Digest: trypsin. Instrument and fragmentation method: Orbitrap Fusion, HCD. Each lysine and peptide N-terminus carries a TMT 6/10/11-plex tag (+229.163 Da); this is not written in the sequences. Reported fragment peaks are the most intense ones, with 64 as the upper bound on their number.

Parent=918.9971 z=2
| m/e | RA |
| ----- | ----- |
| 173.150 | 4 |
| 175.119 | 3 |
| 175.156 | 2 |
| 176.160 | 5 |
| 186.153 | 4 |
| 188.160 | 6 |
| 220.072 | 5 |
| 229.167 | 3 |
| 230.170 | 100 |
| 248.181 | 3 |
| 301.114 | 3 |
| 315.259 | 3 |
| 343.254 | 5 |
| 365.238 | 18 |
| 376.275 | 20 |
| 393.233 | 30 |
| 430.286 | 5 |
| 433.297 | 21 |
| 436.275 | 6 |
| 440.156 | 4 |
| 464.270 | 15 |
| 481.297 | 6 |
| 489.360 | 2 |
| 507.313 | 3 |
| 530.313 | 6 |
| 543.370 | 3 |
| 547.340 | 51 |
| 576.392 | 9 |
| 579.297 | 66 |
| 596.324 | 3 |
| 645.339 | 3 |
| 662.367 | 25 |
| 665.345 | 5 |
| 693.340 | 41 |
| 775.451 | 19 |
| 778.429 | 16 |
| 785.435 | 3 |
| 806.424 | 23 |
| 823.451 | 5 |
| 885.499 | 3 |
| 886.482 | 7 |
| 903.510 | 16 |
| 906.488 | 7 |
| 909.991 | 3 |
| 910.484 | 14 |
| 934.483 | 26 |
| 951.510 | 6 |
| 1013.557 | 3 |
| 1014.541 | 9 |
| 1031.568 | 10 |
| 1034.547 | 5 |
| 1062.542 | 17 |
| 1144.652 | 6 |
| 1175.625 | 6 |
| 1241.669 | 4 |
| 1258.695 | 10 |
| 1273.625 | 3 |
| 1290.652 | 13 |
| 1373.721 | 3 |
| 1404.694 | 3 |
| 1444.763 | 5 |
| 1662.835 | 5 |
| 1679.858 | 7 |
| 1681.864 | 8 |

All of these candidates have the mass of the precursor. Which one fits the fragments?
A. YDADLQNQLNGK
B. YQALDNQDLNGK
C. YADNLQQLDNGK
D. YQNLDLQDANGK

C fits best. In terms of matched b and y ions, the counts are 9 for A, 11 for B, 21 for C and 7 for D.

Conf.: 99%
Ion assignments:
230.170  intact tag
301.114  internal ADN
365.238  a1
376.275  y1
393.233  b1
433.297  y2
436.275  a2
464.270  b2
530.313  y3-NH3
547.340  y3
579.297  b3
645.339  y4-NH3
662.367  y4
665.345  a4
693.340  b4
775.451  y5
778.429  a5
806.424  b5
885.499  y6-H2O
886.482  y6-NH3
903.510  y6
906.488  a6
909.991  precursor-H2O++
910.484  precursor-NH3++
934.483  b6
1013.557  y7-H2O
1014.541  y7-NH3
1031.568  y7
1034.547  a7
1062.542  b7
1144.652  y8
1175.625  b8
1241.669  y9-NH3
1258.695  y9
1273.625  b9-NH3
1290.652  b9
1373.721  y10
1404.694  b10
1444.763  y11